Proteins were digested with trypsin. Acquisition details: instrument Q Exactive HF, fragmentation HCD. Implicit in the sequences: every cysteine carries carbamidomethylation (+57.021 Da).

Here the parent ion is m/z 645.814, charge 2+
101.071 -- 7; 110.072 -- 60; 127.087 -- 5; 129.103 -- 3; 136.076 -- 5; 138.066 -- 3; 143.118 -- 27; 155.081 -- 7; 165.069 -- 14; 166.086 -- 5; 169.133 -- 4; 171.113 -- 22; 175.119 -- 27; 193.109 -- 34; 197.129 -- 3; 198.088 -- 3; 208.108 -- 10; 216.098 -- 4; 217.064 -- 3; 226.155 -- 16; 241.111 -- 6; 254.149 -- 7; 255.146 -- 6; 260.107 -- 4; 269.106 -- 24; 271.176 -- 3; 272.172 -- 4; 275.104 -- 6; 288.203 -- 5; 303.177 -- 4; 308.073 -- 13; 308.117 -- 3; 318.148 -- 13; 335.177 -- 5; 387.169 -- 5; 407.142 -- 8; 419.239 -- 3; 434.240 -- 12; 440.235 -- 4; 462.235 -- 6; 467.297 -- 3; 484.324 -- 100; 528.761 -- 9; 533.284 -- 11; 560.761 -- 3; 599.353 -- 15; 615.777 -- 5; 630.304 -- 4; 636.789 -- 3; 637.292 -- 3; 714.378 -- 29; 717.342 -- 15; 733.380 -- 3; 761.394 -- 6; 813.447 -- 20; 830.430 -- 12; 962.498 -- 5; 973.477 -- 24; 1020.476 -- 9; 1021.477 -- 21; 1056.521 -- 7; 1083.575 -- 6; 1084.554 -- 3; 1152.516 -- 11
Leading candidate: AVM(ox)CVDDPVIR (99%)
Mods: oxidation on M3; Elemental formula: C53H91N15O18S2; Theoretical neutral mass: 1289.6108 Da; Bonds covered: 8 of 10; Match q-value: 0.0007; Stretches of unproven order: A1-V2, P8-V9
What each peak is:
m/z 175.119: y1
m/z 288.203: y2
m/z 484.324: y4
m/z 599.353: y5
m/z 714.378: y6
m/z 813.447: y7
m/z 973.477: y8
m/z 560.761: y9^2
m/z 171.113: b2
m/z 318.148: b3
m/z 271.176: y2-NH3
m/z 467.297: y4-NH3
m/z 1056.521: y9-CH4SO
m/z 528.761: y9-CH4SO^2
m/z 254.149: b3-CH4SO
m/z 143.118: a2
m/z 169.133: PV-CO internal
m/z 197.129: PV internal
m/z 260.107: CV internal
m/z 308.073: M(ox)C internal
m/z 407.142: VM(ox)C internal